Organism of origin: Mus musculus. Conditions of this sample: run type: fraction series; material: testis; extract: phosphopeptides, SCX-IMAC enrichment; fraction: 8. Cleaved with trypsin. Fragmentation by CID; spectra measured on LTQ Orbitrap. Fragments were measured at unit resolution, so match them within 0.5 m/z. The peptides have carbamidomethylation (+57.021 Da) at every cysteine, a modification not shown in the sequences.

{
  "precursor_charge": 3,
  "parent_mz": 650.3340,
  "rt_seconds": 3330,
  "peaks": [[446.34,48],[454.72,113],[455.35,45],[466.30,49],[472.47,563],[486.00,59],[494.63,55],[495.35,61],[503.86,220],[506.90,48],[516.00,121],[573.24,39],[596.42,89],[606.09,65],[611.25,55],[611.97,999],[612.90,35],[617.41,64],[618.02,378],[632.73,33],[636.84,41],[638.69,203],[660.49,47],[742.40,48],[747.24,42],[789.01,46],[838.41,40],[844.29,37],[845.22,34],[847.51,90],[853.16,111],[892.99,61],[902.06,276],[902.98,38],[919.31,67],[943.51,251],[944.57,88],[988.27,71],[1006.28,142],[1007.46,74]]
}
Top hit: VRPLS(ph)DGNSPWSSLLIK
Estimated confidence: more likely than not
Close rivals: VRPLSDGNS(ph)PWSSLLIK (less likely)
Localization is not certain.
Protein match: Mitogen-activated protein kinase kinase kinase 21 (Map3k21, Q8VDG6)
Residues: 594-610
Taxon: Mus musculus
Explained peaks (best match): b9-H3PO4++ = 454.72, b4+ = 466.30, y8++ = 472.47, b9++ = 503.86, y9++ = 516.00, y5+ = 573.24, b11-H3PO4++ = 596.42, precursor-H3PO4+++ = 618.02, y6+ = 660.49, y13++ = 742.40, b14++ = 789.01, y15++ = 847.51, b16-H3PO4++ = 853.16, b16++ = 902.06, b8+ = 919.31, y8+ = 943.51, y8+ iso1 = 944.57, b9+ = 1006.28, b9+ iso1 = 1007.46